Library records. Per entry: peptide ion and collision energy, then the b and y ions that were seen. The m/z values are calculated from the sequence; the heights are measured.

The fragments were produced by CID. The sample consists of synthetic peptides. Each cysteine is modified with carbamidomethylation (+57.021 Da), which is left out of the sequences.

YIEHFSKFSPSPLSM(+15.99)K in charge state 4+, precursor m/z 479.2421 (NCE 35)
147.113 1 y1
191.094 1 y3(2+)
272.132 2 b4(2+)
277.155 4 b2
294.148 1 y2
296.162 94 y5(2+)
339.678 1 y6(2+)
345.666 1 b5(2+)
351.512 1 b8(3+)
380.522 1 b9(3+)
381.180 18 y3
388.205 1 y7(2+)
389.182 1 b6(2+)
406.197 1 b3
408.881 1 y11(3+)
412.873 11 b10(3+)
431.721 2 y8(2+)
441.884 99 b11(3+)
494.264 12 y4
503.590 1 y13(3+)
511.929 3 b13(3+)
540.940 16 b14(3+)
543.256 1 b4
546.605 11 y14(3+)
570.280 2 b9(2+)
584.299 3 y15(3+)
589.952 3 b15(3+)
591.317 44 y5
612.818 1 y11(2+)
618.806 2 b10(2+)
662.322 100 b11(2+)
678.349 1 y6
686.352 1 y12(2+)
690.325 1 b5
710.848 3 b12(2+)
754.882 1 y13(2+)
767.390 1 b13(2+)
775.402 1 y7
777.357 1 b6
810.906 1 b14(2+)
819.403 1 y14(2+)
905.452 1 b7
1052.520 1 b8
1139.552 1 b9

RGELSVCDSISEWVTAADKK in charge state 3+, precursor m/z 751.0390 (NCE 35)
214.130 1 b2
228.632 1 b4(2+)
231.140 1 y4(2+)
272.148 1 b5(2+)
275.208 19 y2
317.182 2 y6(2+)
343.172 7 b3
390.235 7 y3
456.257 13 b4
459.756 9 y8(2+)
461.272 7 y4
502.727 13 b9(2+)
524.277 5 y9(2+)
532.309 11 y5
543.289 10 b5
559.269 7 b10(2+)
567.793 15 y10(2+)
602.785 9 b11(2+)
624.335 12 y11(2+)
633.357 43 y6
642.357 27 b6
667.851 18 y12(2+)
725.365 9 y13(2+)
732.425 100 y7
760.346 7 b13(2+)
802.388 12 b7
805.380 9 y14(2+)
860.404 9 b15(2+)
895.923 5 b16(2+)
898.430 5 y16(2+)
917.415 33 b8
918.504 37 y8
931.441 10 b17(2+)
954.972 9 y17(2+)
1004.447 35 b9
1019.494 50 y18(2+)
1047.547 22 y9
1117.531 21 b10
1134.579 37 y10
1204.563 5 b11
1247.663 3 y11
1333.605 18 b12
1334.695 15 y12
1449.722 1 y13
1519.685 3 b13
1618.753 4 b14
1790.838 1 b16

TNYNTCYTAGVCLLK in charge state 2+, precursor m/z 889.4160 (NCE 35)
260.197 2 y2
373.281 4 y3
379.161 7 b3
431.247 2 y8(2+)
493.204 8 b4
512.778 1 y9(2+)
533.312 53 y4
594.252 9 b5
632.380 11 y5
643.318 4 y11(2+)
689.401 47 y6
700.339 10 y12(2+)
760.439 40 y7
781.871 50 y13(2+)
861.486 100 y8
917.346 7 b7
1018.393 4 b8
1024.550 39 y9
1089.431 11 b9
1146.452 2 b10
1184.580 38 y10
1245.521 24 b11
1285.628 36 y11
1399.671 31 y12
1518.635 7 b13
1562.734 11 y13
1631.719 11 b14

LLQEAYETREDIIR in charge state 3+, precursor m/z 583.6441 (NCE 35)
175.119 1 y1
201.147 1 y3(2+)
227.175 6 b2
288.203 1 y2
355.234 3 b3
401.233 2 y6(2+)
401.287 2 y3
451.756 7 y7(2+)
484.277 2 b4
516.278 7 y8(2+)
516.314 7 y4
552.788 2 b9(2+)
555.314 4 b5
597.809 11 y9(2+)
617.309 1 b10(2+)
633.328 14 y10(2+)
645.357 2 y5
674.823 1 b11(2+)
697.849 33 y11(2+)
718.377 1 b6
761.878 100 y12(2+)
801.458 1 y6
818.420 8 y13(2+)
847.420 1 b7
902.505 1 y7
948.467 1 b8
1104.568 1 b9
1194.611 1 y9
1233.611 1 b10
1348.638 1 b11
1461.722 1 b12